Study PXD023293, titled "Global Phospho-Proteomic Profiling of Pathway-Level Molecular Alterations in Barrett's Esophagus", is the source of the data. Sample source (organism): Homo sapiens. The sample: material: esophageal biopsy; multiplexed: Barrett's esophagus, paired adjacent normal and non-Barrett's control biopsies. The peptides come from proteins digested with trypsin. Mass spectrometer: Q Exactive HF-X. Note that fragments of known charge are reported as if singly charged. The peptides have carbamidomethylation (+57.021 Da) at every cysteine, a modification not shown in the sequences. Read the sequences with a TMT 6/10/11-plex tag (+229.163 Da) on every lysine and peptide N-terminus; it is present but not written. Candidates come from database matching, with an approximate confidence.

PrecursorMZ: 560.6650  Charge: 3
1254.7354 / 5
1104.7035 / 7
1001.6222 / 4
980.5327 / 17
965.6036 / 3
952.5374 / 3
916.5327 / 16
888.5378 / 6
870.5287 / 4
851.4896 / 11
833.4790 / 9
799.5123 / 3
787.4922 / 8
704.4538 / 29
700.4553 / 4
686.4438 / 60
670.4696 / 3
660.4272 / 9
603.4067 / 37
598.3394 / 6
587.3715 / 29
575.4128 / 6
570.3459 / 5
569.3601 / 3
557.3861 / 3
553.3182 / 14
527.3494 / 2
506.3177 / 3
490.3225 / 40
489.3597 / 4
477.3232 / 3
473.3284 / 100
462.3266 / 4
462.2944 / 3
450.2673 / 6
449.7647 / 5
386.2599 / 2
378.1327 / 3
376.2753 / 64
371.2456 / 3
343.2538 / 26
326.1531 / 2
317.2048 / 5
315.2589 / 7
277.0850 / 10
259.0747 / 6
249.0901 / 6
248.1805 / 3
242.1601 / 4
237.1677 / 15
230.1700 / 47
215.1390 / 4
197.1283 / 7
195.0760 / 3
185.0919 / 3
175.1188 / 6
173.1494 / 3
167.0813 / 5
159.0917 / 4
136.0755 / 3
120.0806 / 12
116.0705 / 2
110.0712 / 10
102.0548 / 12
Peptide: LFLTM[Oxidation]EINPK
Est. probability: 0.99
Alternatives: none
PTMs: oxidation on M5
Precursor mass error: -0.1 ppm
Bonds covered: 9 of 9
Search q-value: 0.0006
Protein's organism: Homo sapiens
Observed mass: 1678.973 Da
Stretches of unproven order: none
Peak labels:
1254.7354 / 5 [unknown]
1104.7035 / 7 [unknown]
1001.6222 / 4 [unknown]
980.5327 / 17 [b6]
965.6036 / 3 [unknown]
952.5374 / 3 [a6]
916.5327 / 16 [b6-CH4SO]
888.5378 / 6 [unknown]
870.5287 / 4 [unknown]
851.4896 / 11 [b5]
833.4790 / 9 [b5-H2O]
799.5123 / 3 [unknown]
787.4922 / 8 [b5-CH4SO]
704.4538 / 29 [b4]
700.4553 / 4 [y4]
686.4438 / 60 [b4-H2O]
670.4696 / 3 [unknown]
660.4272 / 9 [unknown]
603.4067 / 37 [b3]
598.3394 / 6 [unknown]
587.3715 / 29 [y3]
575.4128 / 6 [a3]
570.3459 / 5 [y3-NH3]
569.3601 / 3 [y3-H2O]
557.3861 / 3 [unknown]
553.3182 / 14 [unknown]
527.3494 / 2 [unknown]
506.3177 / 3 [unknown]
490.3225 / 40 [b2]
489.3597 / 4 [unknown]
477.3232 / 3 [unknown]
473.3284 / 100 [y2]
462.3266 / 4 [a2]
462.2944 / 3 [unknown]
450.2673 / 6 [unknown]
449.7647 / 5 [unknown]
386.2599 / 2 [unknown]
378.1327 / 3 [internal-TM[Oxidation]E]
376.2753 / 64 [y1]
371.2456 / 3 [unknown]
343.2538 / 26 [b1]
326.1531 / 2 [unknown]
317.2048 / 5 [unknown]
315.2589 / 7 [a1]
277.0850 / 10 [internal-M[Oxidation]E]
259.0747 / 6 [internal-M[Oxidation]E-H2O]
249.0901 / 6 [internal-TM[Oxidation]]
248.1805 / 3 [unknown]
242.1601 / 4 [unknown]
237.1677 / 15 [y2 2+]
230.1700 / 47 [tag ion]
215.1390 / 4 [internal-LT]
197.1283 / 7 [internal-LT-H2O]
195.0760 / 3 [unknown]
185.0919 / 3 [unknown]
175.1188 / 6 [unknown]
173.1494 / 3 [unknown]
167.0813 / 5 [unknown]
159.0917 / 4 [unknown]
136.0755 / 3 [unknown]
120.0806 / 12 [Imm-F]
116.0705 / 2 [unknown]
110.0712 / 10 [unknown]
102.0548 / 12 [Imm-E]